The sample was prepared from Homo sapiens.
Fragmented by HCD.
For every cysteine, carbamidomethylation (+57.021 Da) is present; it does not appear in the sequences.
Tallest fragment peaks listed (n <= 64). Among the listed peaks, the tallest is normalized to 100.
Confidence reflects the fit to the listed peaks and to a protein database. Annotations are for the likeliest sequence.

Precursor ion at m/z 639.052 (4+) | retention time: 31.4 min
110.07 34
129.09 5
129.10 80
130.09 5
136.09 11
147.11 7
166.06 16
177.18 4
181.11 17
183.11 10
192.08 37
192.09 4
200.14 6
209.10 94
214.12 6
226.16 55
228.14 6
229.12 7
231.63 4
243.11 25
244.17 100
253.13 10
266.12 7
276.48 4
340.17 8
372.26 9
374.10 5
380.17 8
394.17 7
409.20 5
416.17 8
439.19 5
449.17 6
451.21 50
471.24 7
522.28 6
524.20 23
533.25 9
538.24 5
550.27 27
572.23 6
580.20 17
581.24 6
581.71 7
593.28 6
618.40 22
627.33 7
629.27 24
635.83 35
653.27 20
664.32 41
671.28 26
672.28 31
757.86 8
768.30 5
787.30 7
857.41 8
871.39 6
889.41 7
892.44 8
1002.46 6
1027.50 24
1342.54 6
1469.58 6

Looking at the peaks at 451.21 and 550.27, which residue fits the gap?
Between the peaks lies a gap of 99.06, matching valine (V), for which the residue mass is 99.07.

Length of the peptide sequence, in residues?
Number of residues: 22.

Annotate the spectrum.
110.07 Imm-H | 129.10 y(1)-H2O | 130.09 y(1)-NH3 | 147.11 y(1) | 181.11 a(2) | 200.14 internal QV-CO | 209.10 b(2) | 214.12 internal VN | 226.16 y(2)-H2O | 228.14 internal QV | 229.12 internal LD | 243.11 internal GGQ | 244.17 y(2) | 266.12 b(3) | 372.26 y(3) | 380.17 internal HGGQ | 451.21 b(5) | 522.28 a(6) | 533.25 b(6)-NH3 | 538.24 internal EDHR | 550.27 b(6) | 618.40 y(5) | 635.83 y(10)++ | 664.32 b(7) | 757.86 y(12)++ | 892.44 b(9) | 1002.46 y(16)++

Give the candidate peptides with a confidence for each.
AHGGQVNLDM(ox)EDHRDEDFVKPK
Estimated confidence: very strong

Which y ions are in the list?
y1, y2, y3, y5, y10, y12 and y16.

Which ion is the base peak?
Peak at m/z 244.17, assigned y(2): the last 2 residues (PK), charge 1+.

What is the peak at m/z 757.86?
The peak at m/z 757.86 is y(12)++: the last 12 residues (EDHRDEDFVKPK), charge 2+.

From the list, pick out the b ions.
b2, b3, b5, b6, b7 and b9.